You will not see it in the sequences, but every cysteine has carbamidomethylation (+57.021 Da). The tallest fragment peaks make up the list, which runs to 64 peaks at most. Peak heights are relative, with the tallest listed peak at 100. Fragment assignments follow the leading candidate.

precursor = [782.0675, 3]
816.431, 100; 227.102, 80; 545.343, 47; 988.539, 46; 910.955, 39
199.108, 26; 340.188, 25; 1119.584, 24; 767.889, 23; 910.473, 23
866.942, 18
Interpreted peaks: y5 = 545.343, y9 = 988.539, y10 +M = 1119.584, y14++ = 767.889, y15++ +P = 816.431, y16++ +T = 866.942, y17++ +S = 910.473, internal TP = 199.108, internal PE = 227.102, internal PEL = 340.188
Best hit: NAPELSTPSSQLMAEKDLASVR (prob. 90%)
Modified residues: none
Elemental formula: C98H166N28O36S
Calculated monoisotopic mass: 2343.1740 Da
Protein match: Uncharacterized protein C6orf132 homolog (Q91Z58)
Protein's organism: Mus musculus
Precursor neutral mass: 2343.181 Da

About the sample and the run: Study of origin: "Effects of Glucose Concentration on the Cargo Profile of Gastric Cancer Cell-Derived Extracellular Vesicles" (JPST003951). The sample originates from Mus musculus. Recorded for this sample: strain: GAN-KP gastric cancer cells; material: extracellular vesicles from conditioned medium. The proteins had been digested by trypsin. Acquisition was done on Q Exactive.